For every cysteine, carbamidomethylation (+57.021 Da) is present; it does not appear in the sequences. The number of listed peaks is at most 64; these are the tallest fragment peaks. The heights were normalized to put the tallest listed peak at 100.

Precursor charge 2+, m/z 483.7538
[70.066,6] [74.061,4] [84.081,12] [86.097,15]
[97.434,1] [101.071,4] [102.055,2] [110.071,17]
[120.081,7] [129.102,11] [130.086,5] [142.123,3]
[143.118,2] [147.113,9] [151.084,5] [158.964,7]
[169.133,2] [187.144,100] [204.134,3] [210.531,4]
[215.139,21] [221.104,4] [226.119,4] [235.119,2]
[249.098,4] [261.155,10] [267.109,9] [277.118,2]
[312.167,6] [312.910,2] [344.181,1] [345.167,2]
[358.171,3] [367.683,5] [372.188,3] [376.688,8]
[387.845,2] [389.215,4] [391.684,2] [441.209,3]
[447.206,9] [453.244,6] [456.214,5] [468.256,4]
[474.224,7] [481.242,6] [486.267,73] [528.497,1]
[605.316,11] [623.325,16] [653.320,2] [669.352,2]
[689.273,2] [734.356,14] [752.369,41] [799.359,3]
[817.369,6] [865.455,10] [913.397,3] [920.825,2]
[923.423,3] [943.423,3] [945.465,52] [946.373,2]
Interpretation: TIEHPQGGK
Match probability: 99%
Molecular formula: C41H67N13O14; Protein match: Uncharacterized protein (NCAV_1162, A0A2K5ARU7); Observed mass: 965.493 Da; Specificity: one end was not made by the enzyme; Stretches of unproven order: none
Ion assignments:
[70.066,6][P immonium] [74.061,4][a1] [84.081,12][K-NH3 immonium] [86.097,15][L/I immonium]
[97.434,1][n/a] [101.071,4][Q immonium] [102.055,2][E immonium] [110.071,17][H immonium]
[120.081,7][n/a] [129.102,11][y1-H2O] [130.086,5][y1-NH3] [142.123,3][n/a]
[143.118,2][n/a] [147.113,9][y1] [151.084,5][n/a] [158.964,7][n/a]
[169.133,2][n/a] [187.144,100][a2] [204.134,3][y2] [210.531,4][n/a]
[215.139,21][b2] [221.104,4][n/a] [226.119,4][int PQ] [235.119,2][int HP]
[249.098,4][int EH-H2O] [261.155,10][y3] [267.109,9][int EH] [277.118,2][n/a]
[312.167,6][y6^2+] [312.910,2][n/a] [344.181,1][b3] [345.167,2][b6-NH3^2+]
[358.171,3][n/a] [367.683,5][y7-H2O^2+] [372.188,3][y4-NH3] [376.688,8][y7^2+]
[387.845,2][n/a] [389.215,4][y4] [391.684,2][n/a] [441.209,3][n/a]
[447.206,9][n/a] [453.244,6][a4] [456.214,5][n/a] [468.256,4][n/a]
[474.224,7][n/a] [481.242,6][b4] [486.267,73][y5] [528.497,1][n/a]
[605.316,11][n/a] [623.325,16][y6] [653.320,2][n/a] [669.352,2][n/a]
[689.273,2][n/a] [734.356,14][y7-H2O] [752.369,41][y7] [799.359,3][n/a]
[817.369,6][n/a] [865.455,10][y8] [913.397,3][n/a] [920.825,2][n/a]
[923.423,3][n/a] [943.423,3][n/a] [945.465,52][n/a] [946.373,2][n/a]

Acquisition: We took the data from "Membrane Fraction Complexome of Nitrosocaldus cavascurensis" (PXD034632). Taxonomy: Candidatus Nitrosocaldus cavascurensis. Sample conditions: material: cell membrane fraction; medium: freshwater medium with 1 mM ammonium chloride and 1 mM pyruvate; setting: bioreactor batch culture at 68 °C, pH 7.0; extract: n-dodecyl-beta-D-maltoside solubilized membrane proteins, blue-native PAGE gel bands. Protease for the digest: trypsin. Instrument of acquisition: Q Exactive HF. The peak lists were processed by MaxQuant, which moves fragments of known charge to their 1+ m/z.